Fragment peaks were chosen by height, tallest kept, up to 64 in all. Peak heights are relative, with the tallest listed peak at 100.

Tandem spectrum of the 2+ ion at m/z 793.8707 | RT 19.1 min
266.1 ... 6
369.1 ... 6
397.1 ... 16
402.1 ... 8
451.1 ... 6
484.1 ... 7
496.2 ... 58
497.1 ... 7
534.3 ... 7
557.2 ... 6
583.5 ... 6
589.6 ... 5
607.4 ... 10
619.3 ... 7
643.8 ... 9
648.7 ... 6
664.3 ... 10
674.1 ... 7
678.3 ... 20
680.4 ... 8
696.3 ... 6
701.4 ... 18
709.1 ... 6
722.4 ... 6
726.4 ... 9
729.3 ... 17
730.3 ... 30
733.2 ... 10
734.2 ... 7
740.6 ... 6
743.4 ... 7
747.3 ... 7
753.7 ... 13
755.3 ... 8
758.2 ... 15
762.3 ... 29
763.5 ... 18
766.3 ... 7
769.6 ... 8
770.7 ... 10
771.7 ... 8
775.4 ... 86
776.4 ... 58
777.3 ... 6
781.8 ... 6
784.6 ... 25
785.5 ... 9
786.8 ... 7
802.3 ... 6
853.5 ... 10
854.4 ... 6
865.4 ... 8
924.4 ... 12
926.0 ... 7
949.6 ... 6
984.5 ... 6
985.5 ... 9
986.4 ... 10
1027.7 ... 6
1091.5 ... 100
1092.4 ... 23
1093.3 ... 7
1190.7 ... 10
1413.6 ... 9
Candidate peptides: {"AGHMVPSDQGEM[Oxidation]ALK": 0.99}
Elemental formula: C65H107N19O23S2
Monoisotopic mass: 1585.7229 Da
Intensity explained: 44%
Bond coverage: 8 of 14
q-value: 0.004
Protein match: Retinoid-inducible serine carboxypeptidase (Scpep1, Q920A5)
Protein positions: 429-443
Taxon: Mus musculus
Observed mass: 1585.727 Da
Stretches of unproven order: P6-S7, D8-Q9, E11-K15
Ions assigned:
mz,ion
607.4,y(5)
664.3,y(6)
1091.5,y(10)
1190.7,y(11)
730.3,y(13)++
758.2,y(14)++
266.1,b(3)
397.1,b(4)
496.2,b(5)
680.4,b(7)
775.4,y(7)-NH3
369.1,a(4)
784.6,precursor-H2O++
497.1,b(5) isotope

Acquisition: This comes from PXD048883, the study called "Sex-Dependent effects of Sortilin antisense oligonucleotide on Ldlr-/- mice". Origin (species): Mus musculus. Recorded for this sample: material: aortic arch; genotype: Ldlr knockout; medium: high-fat diet; time: 15 weeks of treatment; treatment: control antisense oligonucleotide (ASO-CT). The enzyme used for digestion was trypsin. Which instrument and fragmentation? Orbitrap Fusion Lumos and CID. Fragment masses are of low resolution, good to about 0.5 m/z.